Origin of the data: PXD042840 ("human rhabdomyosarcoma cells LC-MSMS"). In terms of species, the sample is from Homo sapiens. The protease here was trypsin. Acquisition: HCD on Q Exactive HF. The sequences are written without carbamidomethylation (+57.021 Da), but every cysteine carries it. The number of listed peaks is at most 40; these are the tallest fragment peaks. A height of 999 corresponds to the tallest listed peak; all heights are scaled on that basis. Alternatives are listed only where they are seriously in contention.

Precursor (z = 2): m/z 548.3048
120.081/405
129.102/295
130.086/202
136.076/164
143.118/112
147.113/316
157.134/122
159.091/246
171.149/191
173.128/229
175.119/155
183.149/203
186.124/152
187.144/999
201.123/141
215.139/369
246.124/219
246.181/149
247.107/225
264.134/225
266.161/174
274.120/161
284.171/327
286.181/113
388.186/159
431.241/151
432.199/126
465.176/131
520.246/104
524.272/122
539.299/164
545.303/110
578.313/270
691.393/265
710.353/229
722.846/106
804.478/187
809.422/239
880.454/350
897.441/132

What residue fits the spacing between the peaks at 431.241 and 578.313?
A difference of 147.072 is observed; it matches phenylalanine (F), residue mass 147.068.

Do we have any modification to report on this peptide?
No, there is none to report.

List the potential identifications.
QYLLFFHK
Probability: 99%
Not ruled out: none close

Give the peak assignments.
y1 +K = 147.113, y2 +H = 284.171, y3 +F = 431.241, y4 +F = 578.313, y5 +L = 691.393, y6 +L = 804.478, y1-H2O = 129.102, y1-NH3 = 130.086, y2-H2O = 266.161, b2-H2O = 274.120, b3-NH3 = 388.186, a2 = 264.134, precursor-H2O(2+) = 539.299, F immonium = 120.081, Y immonium = 136.076

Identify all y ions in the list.
y1, y2, y3, y4, y5 and y6.

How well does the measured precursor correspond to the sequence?
Theoretical m/z 548.3029; mass error +3.4 ppm.

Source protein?
Calcium uniporter protein, mitochondrial (MCU, Q8NE86), residues 298 to 305.